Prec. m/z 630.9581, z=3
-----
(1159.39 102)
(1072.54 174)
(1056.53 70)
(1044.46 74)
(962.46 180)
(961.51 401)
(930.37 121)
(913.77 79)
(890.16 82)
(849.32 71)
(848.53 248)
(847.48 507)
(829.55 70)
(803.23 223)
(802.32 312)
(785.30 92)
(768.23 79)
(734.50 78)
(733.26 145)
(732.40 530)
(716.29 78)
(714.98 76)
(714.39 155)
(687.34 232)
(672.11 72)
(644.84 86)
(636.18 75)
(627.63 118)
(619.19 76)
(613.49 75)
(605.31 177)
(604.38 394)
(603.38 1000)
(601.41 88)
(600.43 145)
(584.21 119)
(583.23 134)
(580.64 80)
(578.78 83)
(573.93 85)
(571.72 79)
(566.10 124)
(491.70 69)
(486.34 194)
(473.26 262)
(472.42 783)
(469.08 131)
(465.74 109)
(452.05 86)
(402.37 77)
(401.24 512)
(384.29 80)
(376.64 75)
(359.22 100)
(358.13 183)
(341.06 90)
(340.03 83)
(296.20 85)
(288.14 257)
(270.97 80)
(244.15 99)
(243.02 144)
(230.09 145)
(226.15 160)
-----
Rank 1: KDNQNSDQNDEMALIR
Posterior probability: 99%
Calculated mass: 1889.8538 Da
Precursor error: -0.7 ppm
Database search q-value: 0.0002
Order not shown by the fragments: K1-N3, D7-Q8, I15-R16
Fragment annotation: 226.15 b2-H2O+, 288.14 y2+, 358.13 b3+, 384.29 y3-NH3+, 401.24 y3+, 402.37 y3+ iso1, 465.74 b8++, 472.42 y4+, 473.26 y4+ iso1, 486.34 b4+, 580.64 b10++, 583.23 b5-NH3+, 600.43 b5+, 603.38 y5+, 604.38 y5+ iso1, 644.84 b11++, 687.34 b6+, 714.39 y6-H2O+, 732.40 y6+, 733.26 y6+ iso1, 785.30 b7-NH3+, 802.32 b7+ or b14++, 829.55 y7-H2O+, 847.48 y7+, 848.53 y7+ iso1, 930.37 b8+, 961.51 y8+, 962.46 y8+ iso1, 1044.46 b9+, 1072.54 y9-NH3+, 1159.39 b10+

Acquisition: The sample originates from Arabidopsis thaliana. Recorded for this sample: genotype: DCS6 overexpression (YFP tag); treatment: immunoprecipitation bait DCS6 (YFP tag). The digest was prepared with trypsin. Instrument: Orbitrap Fusion, HCD. Fragment masses are of low resolution, good to about 0.5 m/z.